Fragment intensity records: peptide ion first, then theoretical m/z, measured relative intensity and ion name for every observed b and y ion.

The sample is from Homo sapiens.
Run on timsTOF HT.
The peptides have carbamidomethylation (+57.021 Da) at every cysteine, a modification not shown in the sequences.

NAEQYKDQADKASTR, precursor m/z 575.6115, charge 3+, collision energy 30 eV
186.087 76 b2
276.167 60 y2
281.669 55 y5^2+
315.130 45 b3
339.182 81 y6^2+
363.199 24 y3
374.701 71 y7^2+
434.236 35 y4
438.730 46 y8^2+
496.244 84 y9^2+
560.291 41 y10^2+
562.331 39 y5
641.823 21 y11^2+
646.299 17 b11^2+
677.358 49 y6
681.818 19 b12^2+
705.852 19 y12^2+
748.395 23 y7
770.374 100 y13^2+
805.892 35 y14^2+
849.374 31 b7
876.453 34 y8
977.432 24 b8
991.480 23 y9
1119.575 84 y10
1282.639 24 y11

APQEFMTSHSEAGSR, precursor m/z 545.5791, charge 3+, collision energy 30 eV
297.156 22 b3
319.172 43 y3
372.175 20 y7^2+
390.210 45 y4
415.691 59 y8^2+
426.198 25 b4
466.215 31 y9^2+
515.227 23 b9^2+
519.252 43 y5
531.735 49 y10^2+
573.267 39 b5
605.269 49 y11^2+
606.284 100 y6
669.791 27 y12^2+
704.307 32 b6
733.820 76 y13^2+
743.343 24 y7
782.346 21 y14^2+
805.355 38 b7
830.375 28 y8
931.423 20 y9
1029.446 10 b9
1062.463 19 y10
1209.532 34 y11

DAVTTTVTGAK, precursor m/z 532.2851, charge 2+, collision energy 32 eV
275.171 32 y3
286.140 23 b3
376.219 12 y4
387.187 29 b4
475.287 14 y5
576.335 13 y6
677.383 98 y7
778.431 100 y8
789.399 11 b8
877.499 10 y9

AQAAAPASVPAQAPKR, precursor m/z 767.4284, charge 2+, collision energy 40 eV
342.177 40 b4
400.267 76 y3
413.214 80 b5
471.304 74 y4
581.304 65 b7
599.362 46 y5
670.399 78 y6
767.405 100 b9
767.452 72 y7
866.521 26 y8
953.553 67 y9
1121.643 96 y11
1192.680 41 y12
1263.717 47 y13
1334.754 33 y14

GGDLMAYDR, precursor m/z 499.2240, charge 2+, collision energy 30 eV
230.077 39 b3
290.146 57 y2
453.209 63 y3
474.202 71 b5
524.246 100 y4
655.287 33 y5
768.371 68 y6
883.398 44 y7

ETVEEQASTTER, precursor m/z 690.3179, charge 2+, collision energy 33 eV
330.166 100 b3
405.209 94 y3
459.209 31 b4
506.257 66 y4
588.251 37 b5
593.289 39 y5
664.326 72 y6
716.310 44 b6
792.385 79 y7
874.379 33 b8
921.427 59 y8
1050.470 23 y9
1149.538 19 y10

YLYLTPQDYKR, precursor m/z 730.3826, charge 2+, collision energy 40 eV
277.155 55 b2
440.218 24 b3
466.277 18 y3
553.302 39 b4
581.304 31 y4
654.350 29 b5
709.363 20 y5
806.416 37 y6
907.463 100 y7
1020.547 52 y8
1183.611 52 y9

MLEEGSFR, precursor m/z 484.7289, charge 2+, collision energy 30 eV
245.132 80 b2
322.187 100 y2
466.241 33 y4
595.283 24 y5
724.326 52 y6
837.410 86 y7

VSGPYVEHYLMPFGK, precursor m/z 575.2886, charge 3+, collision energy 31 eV
351.203 35 y3
448.255 100 y4
561.276 60 y9^2+
740.868 30 y12^2+
769.379 43 y13^2+
812.895 85 y14^2+
855.443 58 y7
992.502 31 y8

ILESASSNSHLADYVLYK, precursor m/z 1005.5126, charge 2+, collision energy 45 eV
356.218 41 b3
423.260 78 y3
685.392 64 y5
688.351 100 b7
800.419 49 y6
871.456 32 y7
1322.674 40 y11
1587.765 39 b15

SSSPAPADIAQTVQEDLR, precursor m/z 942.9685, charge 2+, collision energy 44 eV
532.273 100 y4
860.447 25 y7
988.506 62 y8
1059.543 51 y9
1455.744 43 y13

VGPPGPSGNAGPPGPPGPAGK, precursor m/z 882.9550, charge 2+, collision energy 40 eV
351.203 31 b4
526.298 40 y6
649.330 30 b8
680.373 31 y8
763.373 43 b9
777.425 42 y9
834.410 100 b10
874.478 30 y10
891.432 54 b11
931.500 18 y11
1085.537 24 b13
1414.707 24 y17

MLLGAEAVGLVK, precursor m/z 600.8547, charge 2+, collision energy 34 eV
245.132 46 b2
246.181 100 y2
358.216 46 b3
415.237 25 b4
416.287 26 y4
586.392 31 y6
715.435 34 y7
786.472 21 y8
843.493 48 y9
956.578 26 y10